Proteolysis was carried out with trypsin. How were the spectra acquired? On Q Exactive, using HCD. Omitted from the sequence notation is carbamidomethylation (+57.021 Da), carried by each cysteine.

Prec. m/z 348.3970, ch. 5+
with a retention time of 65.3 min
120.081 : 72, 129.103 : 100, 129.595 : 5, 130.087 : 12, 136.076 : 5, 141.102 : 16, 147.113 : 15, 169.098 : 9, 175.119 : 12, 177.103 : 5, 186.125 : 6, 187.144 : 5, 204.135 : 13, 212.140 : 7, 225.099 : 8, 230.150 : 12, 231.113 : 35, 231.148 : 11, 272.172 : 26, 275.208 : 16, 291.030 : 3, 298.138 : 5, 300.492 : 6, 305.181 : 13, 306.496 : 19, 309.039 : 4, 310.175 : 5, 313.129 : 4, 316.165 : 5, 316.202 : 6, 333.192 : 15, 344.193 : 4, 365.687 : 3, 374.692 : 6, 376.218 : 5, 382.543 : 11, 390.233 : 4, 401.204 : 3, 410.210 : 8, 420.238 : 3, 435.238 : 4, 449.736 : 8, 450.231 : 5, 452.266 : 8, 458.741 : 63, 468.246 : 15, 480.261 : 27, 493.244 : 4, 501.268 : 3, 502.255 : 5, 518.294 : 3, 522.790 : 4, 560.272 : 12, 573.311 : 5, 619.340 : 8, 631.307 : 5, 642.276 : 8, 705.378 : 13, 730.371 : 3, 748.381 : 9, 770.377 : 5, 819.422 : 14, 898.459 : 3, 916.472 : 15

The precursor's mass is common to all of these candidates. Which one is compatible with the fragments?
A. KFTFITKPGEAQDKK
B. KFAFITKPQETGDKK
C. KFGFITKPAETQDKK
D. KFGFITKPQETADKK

(C)

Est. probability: 0.99
Peak identities:
129.103	y1-H2O
120.081	immonium F
458.741	y8++
480.261	b4
141.102	internal PA-CO
275.208	y2
333.192	b3
147.113	y1
916.472	y8
819.422	y7
130.087	y1-NH3
230.150	internal TK
382.543	y10+++
748.381	y6
169.098	internal PA
619.340	y5
410.210	y7++
642.276	internal PAETQD
449.736	y8-H2O++
452.266	a4
212.140	internal TK-H2O
374.692	y6++
450.231	y8-NH3++
316.165	b3-NH3
298.138	internal PAE
310.175	y5++
573.311	y10++
129.595	y2-NH3++
522.790	y9++
390.233	y3
420.238	y11+++
501.268	y4-NH3
518.294	y4
898.459	y8-H2O
365.687	y6-H2O++
730.371	y6-H2O